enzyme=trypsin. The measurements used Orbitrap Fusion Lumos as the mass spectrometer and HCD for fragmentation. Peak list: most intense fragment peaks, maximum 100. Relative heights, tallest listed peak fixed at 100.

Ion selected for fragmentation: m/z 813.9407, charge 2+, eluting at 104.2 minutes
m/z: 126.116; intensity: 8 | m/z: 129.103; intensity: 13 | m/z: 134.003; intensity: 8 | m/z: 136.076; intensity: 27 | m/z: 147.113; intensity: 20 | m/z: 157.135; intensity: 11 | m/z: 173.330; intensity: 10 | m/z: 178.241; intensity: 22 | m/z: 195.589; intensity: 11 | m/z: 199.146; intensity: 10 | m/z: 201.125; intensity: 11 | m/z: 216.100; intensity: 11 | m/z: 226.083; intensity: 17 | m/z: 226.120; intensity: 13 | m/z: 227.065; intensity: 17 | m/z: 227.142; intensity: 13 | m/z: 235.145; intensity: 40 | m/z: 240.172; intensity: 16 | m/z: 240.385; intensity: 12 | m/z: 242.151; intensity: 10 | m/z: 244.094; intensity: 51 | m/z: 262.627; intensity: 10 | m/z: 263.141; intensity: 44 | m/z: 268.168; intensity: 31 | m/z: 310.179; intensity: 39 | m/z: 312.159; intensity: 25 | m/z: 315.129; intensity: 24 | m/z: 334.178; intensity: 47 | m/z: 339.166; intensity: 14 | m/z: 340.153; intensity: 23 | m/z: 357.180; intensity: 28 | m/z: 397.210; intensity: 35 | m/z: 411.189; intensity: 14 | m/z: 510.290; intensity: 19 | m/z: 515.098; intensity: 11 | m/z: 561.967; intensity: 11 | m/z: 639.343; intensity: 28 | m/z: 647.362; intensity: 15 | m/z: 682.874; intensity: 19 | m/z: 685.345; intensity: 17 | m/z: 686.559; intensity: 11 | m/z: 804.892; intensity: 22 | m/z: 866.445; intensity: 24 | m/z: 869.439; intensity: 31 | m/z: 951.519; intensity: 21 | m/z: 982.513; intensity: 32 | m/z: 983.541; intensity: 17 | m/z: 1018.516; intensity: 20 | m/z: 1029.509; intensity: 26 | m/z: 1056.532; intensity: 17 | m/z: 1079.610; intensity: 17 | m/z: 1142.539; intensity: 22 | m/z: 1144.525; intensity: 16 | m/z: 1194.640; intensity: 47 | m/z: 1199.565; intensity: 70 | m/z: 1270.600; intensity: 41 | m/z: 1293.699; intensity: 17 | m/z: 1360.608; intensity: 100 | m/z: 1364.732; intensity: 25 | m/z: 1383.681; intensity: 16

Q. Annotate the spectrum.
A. b3+ (334.178), y10+ (1194.640), b2+ (263.141), a2+ (235.145), y2+ (310.179), y3+ (397.210), Imm-Y (136.076), y12+ (1364.732), y8+ (951.519), y1+ (147.113), b9+ (1018.516), y4+ (510.290), y12++ (682.874), y11+ (1293.699), y9+ (1079.610), y11++ (647.362), y1-H2O+ (129.103)

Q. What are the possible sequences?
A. VYAVDKDLNVISYK
Match probability: 0.99

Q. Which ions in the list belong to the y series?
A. y1, y2, y3, y4, y8, y9, y10, y11 and y12.